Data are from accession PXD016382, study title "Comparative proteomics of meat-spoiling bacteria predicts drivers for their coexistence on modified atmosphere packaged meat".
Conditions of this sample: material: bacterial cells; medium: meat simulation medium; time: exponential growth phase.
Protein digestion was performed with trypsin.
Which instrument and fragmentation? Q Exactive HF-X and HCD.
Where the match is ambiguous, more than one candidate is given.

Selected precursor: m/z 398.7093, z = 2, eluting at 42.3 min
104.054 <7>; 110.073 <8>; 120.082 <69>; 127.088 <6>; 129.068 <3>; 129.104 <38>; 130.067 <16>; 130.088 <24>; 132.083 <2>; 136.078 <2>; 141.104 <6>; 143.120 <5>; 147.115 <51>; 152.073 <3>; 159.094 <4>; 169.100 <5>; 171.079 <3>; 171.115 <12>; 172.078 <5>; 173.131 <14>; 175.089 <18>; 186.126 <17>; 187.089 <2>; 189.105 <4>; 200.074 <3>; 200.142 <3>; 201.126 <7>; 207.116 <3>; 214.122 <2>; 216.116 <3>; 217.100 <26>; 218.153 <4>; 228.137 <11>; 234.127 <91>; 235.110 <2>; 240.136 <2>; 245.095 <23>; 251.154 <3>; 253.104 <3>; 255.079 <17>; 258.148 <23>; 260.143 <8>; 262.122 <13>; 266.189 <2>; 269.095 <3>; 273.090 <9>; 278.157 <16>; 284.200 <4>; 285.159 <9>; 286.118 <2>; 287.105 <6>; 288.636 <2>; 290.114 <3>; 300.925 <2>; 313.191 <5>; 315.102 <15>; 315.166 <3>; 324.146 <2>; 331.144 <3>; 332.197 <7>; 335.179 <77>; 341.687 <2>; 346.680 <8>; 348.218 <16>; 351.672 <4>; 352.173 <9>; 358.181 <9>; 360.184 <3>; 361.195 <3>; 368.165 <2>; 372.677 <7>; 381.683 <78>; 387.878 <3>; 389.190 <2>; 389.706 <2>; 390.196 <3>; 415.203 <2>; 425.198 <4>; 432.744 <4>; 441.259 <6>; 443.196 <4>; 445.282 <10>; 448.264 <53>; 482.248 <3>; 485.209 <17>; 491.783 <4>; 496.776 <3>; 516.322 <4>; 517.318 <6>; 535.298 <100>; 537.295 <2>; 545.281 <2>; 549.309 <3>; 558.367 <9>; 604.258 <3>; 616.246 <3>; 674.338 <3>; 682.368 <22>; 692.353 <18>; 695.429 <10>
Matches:
- NFSLGMK - 0.99
Formula: C35H57N9O10S
Theoretical neutral mass: 795.3949 Da
Mass error: +11.5 ppm
Intensity explained: 58%
Bonds covered: 6 of 6
Neutral mass: 795.404 Da
What each peak is: 104.054 -> immonium M | 120.082 -> immonium F | 129.104 -> y1-H2O | 130.088 -> y1-NH3 | 143.120 -> LG-CO internal | 147.115 -> y1 | 171.115 -> LG internal | 173.131 -> SL-CO internal | 201.126 -> SL internal | 207.116 -> FS-CO internal | 217.100 -> FS-H2O internal | 234.127 -> a2 | 235.110 -> FS internal | 240.136 -> SLG-H2O internal | 245.095 -> b2-NH3 | 258.148 -> SLG internal | 262.122 -> b2 | 278.157 -> y2 | 331.144 -> b3-H2O | 335.179 -> y3 | 341.687 -> y6++ | 389.190 -> SLGM internal | 389.706 -> parent-H2O++ | 390.196 -> parent-NH3++ | 448.264 -> y4 | 535.298 -> y5 | 682.368 -> y6
Likely co-fragmented peptide: NVTWHIINAK (3+), giving 214.122 -> b2 | 218.153 -> y2 | 332.197 -> y3 | 445.282 -> y4 | 558.367 -> y5 | 695.429 -> y6